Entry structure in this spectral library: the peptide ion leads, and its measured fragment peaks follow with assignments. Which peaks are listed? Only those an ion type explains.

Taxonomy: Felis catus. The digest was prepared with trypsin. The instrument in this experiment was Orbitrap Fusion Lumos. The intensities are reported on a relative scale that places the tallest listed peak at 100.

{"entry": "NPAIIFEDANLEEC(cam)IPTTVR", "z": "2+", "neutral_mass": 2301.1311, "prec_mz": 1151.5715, "peak_list": [[169.097, 14, "int. PA"], [175.118, 16, "y1"], [195.076, 29, "b2-NH3"], [212.102, 94, "b2"], [265.128, 18, "b3-H2O"], [266.113, 31, "b3-NH3"], [282.142, 6, "int. PTT-H2O"], [282.181, 19, "int. PAI"], [283.139, 100, "b3"], [300.153, 6, "int. PTT"], [368.228, 7, "a4"], [375.234, 7, "y3"], [379.196, 18, "b4-NH3"], [396.223, 36, "b4"], [492.280, 9, "b5-NH3"], [556.308, 8, "y5-NH3"], [573.335, 66, "y5"], [686.420, 11, "y6"], [846.448, 17, "y7"], [975.488, 23, "y8"], [1104.532, 25, "y9"], [1217.612, 19, "y10"], [1314.631, 10, "y11-NH3"], [1331.661, 18, "y11"], [1402.690, 35, "y12"], [1517.719, 19, "y13"], [1646.763, 10, "y14"], [1793.820, 12, "y15"], [1906.910, 11, "y16"]]}
Match probability: 99%

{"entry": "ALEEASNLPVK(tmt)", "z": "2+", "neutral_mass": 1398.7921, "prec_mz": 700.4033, "peak_list": [[157.133, 7, "a2"], [185.128, 10, "b2"], [230.169, 49, "intact tag"], [259.092, 5, "int. EE"], [330.129, 8, "int. EEA"], [376.275, 42, "y1"], [443.214, 8, "b4"], [475.342, 8, "y2"], [572.396, 100, "y3"], [685.480, 15, "y4"], [886.553, 12, "y6"], [957.586, 6, "y7"]]}
Match probability: 99%

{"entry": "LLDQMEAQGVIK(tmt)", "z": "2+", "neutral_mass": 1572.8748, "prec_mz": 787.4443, "peak_list": [[101.071, 7, "Imm-Q"], [199.180, 28, "a2"], [227.175, 19, "b2"], [230.169, 47, "intact tag"], [244.092, 32, "int. DQ"], [261.089, 12, "int. ME"], [332.128, 7, "int. MEA"], [342.200, 10, "b3"], [357.176, 14, "int. LDQ"], [375.132, 12, "int. DQM"], [376.275, 78, "y1"], [488.215, 8, "int. LDQM"], [489.359, 71, "y2"], [504.172, 7, "int. DQME"], [588.427, 21, "y3"], [645.448, 100, "y4"], [756.480, 21, "y5-NH3"], [773.506, 44, "y5"], [844.543, 65, "y6"], [973.583, 50, "y7"], [1104.624, 23, "y8"], [1347.711, 8, "y10"]]}
Match probability: 99%

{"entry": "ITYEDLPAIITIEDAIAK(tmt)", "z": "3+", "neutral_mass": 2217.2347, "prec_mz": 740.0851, "peak_list": [[136.075, 14, "Imm-Y"], [169.097, 9, "int. PA"], [187.143, 22, "a2"], [197.128, 9, "b2-H2O"], [215.138, 19, "b2"], [230.169, 17, "intact tag"], [237.123, 4, "int. TY-CO"], [245.076, 4, "int. ED"], [265.117, 6, "int. TY"], [282.180, 14, "int. LPA"], [358.160, 9, "int. EDL"], [360.192, 4, "b3-H2O"], [376.275, 53, "y1"], [395.264, 8, "int. LPAI"], [408.139, 9, "int. YED"], [447.312, 100, "y2"], [459.209, 4, "int. TIED"], [509.186, 6, "int. TYED"], [560.396, 39, "y3"], [604.260, 9, "b5-H2O"], [622.270, 11, "b5"], [631.433, 24, "y4"], [717.344, 5, "b6-H2O"], [735.354, 10, "b6"], [746.459, 21, "y5"], [857.491, 5, "y6-H2O"], [875.501, 25, "y6"], [885.432, 6, "b8-H2O"], [903.443, 22, "b8"], [988.580, 5, "y7"], [998.515, 5, "b9-H2O"], [1016.526, 16, "b9"], [1089.635, 6, "y8"]]}
Match probability: 99%

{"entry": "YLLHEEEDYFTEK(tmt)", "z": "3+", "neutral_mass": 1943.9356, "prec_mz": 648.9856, "peak_list": [[110.070, 21, "Imm-H"], [120.080, 78, "Imm-F"], [136.075, 63, "Imm-Y"], [230.168, 60, "intact tag"], [267.107, 10, "int. HE"], [303.686, 11, "y3^2"], [376.273, 100, "y1"], [487.303, 16, "y2-H2O"], [505.315, 61, "y2"], [527.293, 12, "b4"], [606.360, 85, "y3"], [753.431, 12, "y4"], [785.373, 9, "b6"], [1029.441, 47, "b8"], [1164.515, 9, "a9"], [1192.501, 19, "b9"]]}
Match probability: 99%

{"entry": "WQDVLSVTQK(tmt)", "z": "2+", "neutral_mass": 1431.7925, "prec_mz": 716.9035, "peak_list": [[159.091, 65, "Imm-W"], [187.107, 6, "int. SV"], [230.169, 48, "intact tag"], [244.092, 6, "int. QD"], [298.118, 34, "b2-NH3"], [315.144, 24, "b2"], [343.160, 13, "int. QDV"], [376.275, 58, "y1"], [413.145, 35, "b3-NH3"], [430.171, 43, "b3"], [501.244, 14, "a4"], [504.333, 31, "y2"], [529.239, 11, "b4"], [605.381, 98, "y3"], [704.449, 34, "y4"], [791.480, 100, "y5"], [904.564, 75, "y6"], [1003.629, 16, "y7"], [1118.659, 58, "y8"]]}
Match probability: 99%